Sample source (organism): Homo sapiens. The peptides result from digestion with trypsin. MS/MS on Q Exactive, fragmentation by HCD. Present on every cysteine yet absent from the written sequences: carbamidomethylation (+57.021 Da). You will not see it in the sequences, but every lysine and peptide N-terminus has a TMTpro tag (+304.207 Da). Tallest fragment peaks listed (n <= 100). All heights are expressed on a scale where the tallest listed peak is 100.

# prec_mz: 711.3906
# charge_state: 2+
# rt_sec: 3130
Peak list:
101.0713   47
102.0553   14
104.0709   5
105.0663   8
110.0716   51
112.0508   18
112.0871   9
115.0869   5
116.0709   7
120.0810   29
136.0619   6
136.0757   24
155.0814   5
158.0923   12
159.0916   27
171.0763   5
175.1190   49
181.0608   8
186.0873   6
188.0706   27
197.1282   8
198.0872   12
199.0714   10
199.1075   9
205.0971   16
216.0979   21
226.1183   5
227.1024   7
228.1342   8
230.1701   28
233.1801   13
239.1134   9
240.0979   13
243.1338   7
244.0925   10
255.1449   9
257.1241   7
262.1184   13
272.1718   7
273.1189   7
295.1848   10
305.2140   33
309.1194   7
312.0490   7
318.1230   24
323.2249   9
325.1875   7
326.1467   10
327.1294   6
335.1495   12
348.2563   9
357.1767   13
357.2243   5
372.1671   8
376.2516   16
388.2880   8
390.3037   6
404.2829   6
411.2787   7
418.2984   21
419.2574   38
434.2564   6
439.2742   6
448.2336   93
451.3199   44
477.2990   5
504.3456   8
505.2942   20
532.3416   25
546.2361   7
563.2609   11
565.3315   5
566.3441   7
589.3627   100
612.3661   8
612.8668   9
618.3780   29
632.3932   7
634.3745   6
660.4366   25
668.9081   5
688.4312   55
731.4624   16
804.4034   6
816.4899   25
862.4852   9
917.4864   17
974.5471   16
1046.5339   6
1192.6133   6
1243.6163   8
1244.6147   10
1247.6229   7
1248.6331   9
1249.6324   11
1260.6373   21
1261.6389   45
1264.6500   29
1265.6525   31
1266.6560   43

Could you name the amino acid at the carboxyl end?
R (arginine).

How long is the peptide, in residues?
The peptide has 9 residues.

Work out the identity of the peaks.
y1 +R (175.1190); y2 +C (335.1495); y3 +I (448.2336); y4 +D (563.2609); y6 +LQ (804.4034); y7 +L (917.4864); y8 +E (1046.5339); b1 +A (376.2516); b2 +E (505.2942); b3 +L (618.3780); b4 +L (731.4624); b6 +QD (974.5471); y1-NH3 (158.0923); y2-NH3 (318.1230); y4-NH3 (546.2361); a1 (348.2563); a2 (477.2990); internal-LQD (357.1767); immonium Q (101.0713); immonium E (102.0553); immonium R-NH3 (112.0871); whole tag (305.2140)

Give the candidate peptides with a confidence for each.
#1 AELLQDICR	0.99

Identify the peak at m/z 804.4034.
That's y6 at m/z 804.4034, in other words the last 6 residues (LQDICR), charge 1+.

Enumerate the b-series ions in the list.
b1, b2, b3, b4 and b6.

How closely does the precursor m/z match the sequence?
Error -0.2 ppm vs. calculated m/z 711.3907.

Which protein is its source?
Vimentin-type intermediate filament-associated coiled-coil protein (VMAC, Q2NL98), residues 101 to 109.